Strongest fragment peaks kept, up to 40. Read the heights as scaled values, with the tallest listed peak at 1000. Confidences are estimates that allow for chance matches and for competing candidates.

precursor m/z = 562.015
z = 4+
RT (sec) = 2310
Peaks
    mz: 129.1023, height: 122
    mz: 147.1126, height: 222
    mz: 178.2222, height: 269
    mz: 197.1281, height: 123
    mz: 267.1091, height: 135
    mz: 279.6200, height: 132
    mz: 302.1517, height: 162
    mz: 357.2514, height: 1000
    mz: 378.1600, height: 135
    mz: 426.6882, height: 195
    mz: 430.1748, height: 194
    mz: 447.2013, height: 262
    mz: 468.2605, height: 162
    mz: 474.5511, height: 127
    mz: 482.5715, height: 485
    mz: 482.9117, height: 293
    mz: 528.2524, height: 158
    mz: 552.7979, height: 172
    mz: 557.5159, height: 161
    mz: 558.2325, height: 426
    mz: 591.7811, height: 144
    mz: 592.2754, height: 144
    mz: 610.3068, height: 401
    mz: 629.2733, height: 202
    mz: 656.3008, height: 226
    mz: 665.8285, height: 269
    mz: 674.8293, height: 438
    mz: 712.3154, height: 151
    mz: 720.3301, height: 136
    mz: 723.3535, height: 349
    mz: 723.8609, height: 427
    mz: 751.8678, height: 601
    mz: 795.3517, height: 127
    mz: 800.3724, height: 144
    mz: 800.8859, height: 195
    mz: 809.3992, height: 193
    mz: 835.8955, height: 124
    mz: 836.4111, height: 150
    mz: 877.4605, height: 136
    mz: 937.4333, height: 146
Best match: HEYQANGPEDLNRTC[Carbamidomethyl]IAEK, 99%
PTMs: carbamidomethylation on C15; Monoisotopic mass: 2244.0229 Da; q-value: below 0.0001; Source protein: Destrin (Dstn, Q9R0P5); Residues: 133-151; Organism: Mus musculus; Observed mass: 2244.031 Da; Order not shown by the fragments: H1-E2, L11-N12, R13-E18
Matched peaks: [(751.8678, "y13^2"), (482.5715, "y12^3"), (674.8293, "y11^2"), (723.8609, "y12^2+i"), (558.2325, "b4"), (610.3068, "y10^2"), (723.3535, "y12^2"), (665.8285, "y11-18^2"), (147.1126, "y1"), (629.2733, "b5"), (430.1748, "b3"), (552.7979, "y9^2"), (557.5159, "precursor-18^4"), (800.3724, "y14-17^2"), (877.4605, "y7"), (267.1091, "b2"), (279.6200, "b4^2"), (835.8955, "y15-17^2"), (129.1023, "y1-18")]

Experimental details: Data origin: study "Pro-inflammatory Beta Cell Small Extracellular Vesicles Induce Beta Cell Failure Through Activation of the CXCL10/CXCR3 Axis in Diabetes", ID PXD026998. Taxon: Mus musculus. Pelleted small EVs lysed in 2% SDS, BCA quantified, trypsin digested overnight; nanoLC-MS/MS on Orbitrap Fusion Lumos in data-dependent mode; MaxQuant/Andromeda search against mouse SwissProt, label-free with match between runs. Digestion was done with trypsin. Peptides were fragmented with HCD and the spectra were recorded on Orbitrap Fusion Lumos.